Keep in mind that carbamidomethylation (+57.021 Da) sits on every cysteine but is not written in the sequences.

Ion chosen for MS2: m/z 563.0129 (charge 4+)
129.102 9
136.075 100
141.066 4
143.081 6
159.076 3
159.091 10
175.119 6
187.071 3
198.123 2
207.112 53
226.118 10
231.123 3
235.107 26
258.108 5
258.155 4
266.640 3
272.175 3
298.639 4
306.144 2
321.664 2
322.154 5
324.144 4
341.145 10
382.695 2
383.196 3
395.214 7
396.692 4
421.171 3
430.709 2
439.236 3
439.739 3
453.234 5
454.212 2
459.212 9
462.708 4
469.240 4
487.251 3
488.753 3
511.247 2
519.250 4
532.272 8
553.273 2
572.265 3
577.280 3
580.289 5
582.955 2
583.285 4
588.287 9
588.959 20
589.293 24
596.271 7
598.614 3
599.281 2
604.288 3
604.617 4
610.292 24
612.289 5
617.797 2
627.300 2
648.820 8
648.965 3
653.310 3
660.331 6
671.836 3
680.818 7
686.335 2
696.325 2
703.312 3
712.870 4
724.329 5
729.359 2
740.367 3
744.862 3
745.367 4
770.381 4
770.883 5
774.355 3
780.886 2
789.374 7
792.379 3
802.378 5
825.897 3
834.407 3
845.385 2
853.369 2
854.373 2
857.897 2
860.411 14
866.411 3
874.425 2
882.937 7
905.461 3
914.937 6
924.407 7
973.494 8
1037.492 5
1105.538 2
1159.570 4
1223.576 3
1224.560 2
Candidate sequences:
- YAADPQDKHWLAEQHHM(+15.99)R, confident
Formula: C98H141N31O29S; Theoretical neutral mass: 2248.0232 Da; Precursor mass error: -0.3 ppm; Backbone bonds with an ion: 16 of 17; Protein: Deoxynucleotidyltransferase terminal-interacting protein 1 (DNTTIP1, Q9H147); Protein positions: 242-259
Marked peaks:
136.075 Y immonium
143.081 internal AA
159.076 internal AD-CO
159.091 W immonium
175.119 y1
187.071 internal AD
198.123 internal PQ-CO
207.112 a2
226.118 internal PQ
235.107 b2
258.108 internal EQ
258.155 y2-CH4SO
266.640 y4-CH4SO 2+
298.639 y4 2+
306.144 b3
322.154 y2
324.144 internal HW
341.145 internal DPQ
395.214 y3-CH4SO
421.171 b4
430.709 y7-CH4SO 2+
454.212 y10 3+
459.212 y3
462.708 y7 2+
469.240 internal PQDK
487.251 y8-CH4SO 2+
519.250 y8 2+
532.272 y4-CH4SO
580.289 y9-CH4SO 2+
596.271 y4
610.292 y14 3+
612.289 y9 2+
648.820 y10-CH4SO 2+
660.331 y5-CH4SO
680.818 y10 2+
712.870 y11-CH4SO 2+
724.329 y5
744.862 y11 2+
745.367 y11 2+ isotope
770.381 y12-CH4SO 2+
770.883 y12-CH4SO 2+ isotope
789.374 y6-CH4SO
792.379 internal PQDKHW
802.378 y12 2+
834.407 y13-CH4SO 2+
853.369 y6
854.373 y6 isotope
857.897 y13-NH3 2+
860.411 y7-CH4SO
866.411 y13 2+
882.937 y14-CH4SO 2+
914.937 y14 2+
924.407 y7
973.494 y8-CH4SO
1037.492 y8
1159.570 y9-CH4SO
1223.576 y9

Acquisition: Material from Homo sapiens was analysed. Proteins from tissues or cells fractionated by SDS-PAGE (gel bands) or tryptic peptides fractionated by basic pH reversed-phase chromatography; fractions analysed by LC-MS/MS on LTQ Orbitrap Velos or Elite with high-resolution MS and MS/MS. Conditions of this sample: clinical group: histologically normal; time: fetal; material: testis; extract: basic reversed-phase peptide fractionation; method: basic reversed-phase fractionation, LTQ Orbitrap Elite; fraction: 23. The proteins were cleaved with trypsin. Fragmentation technique: HCD.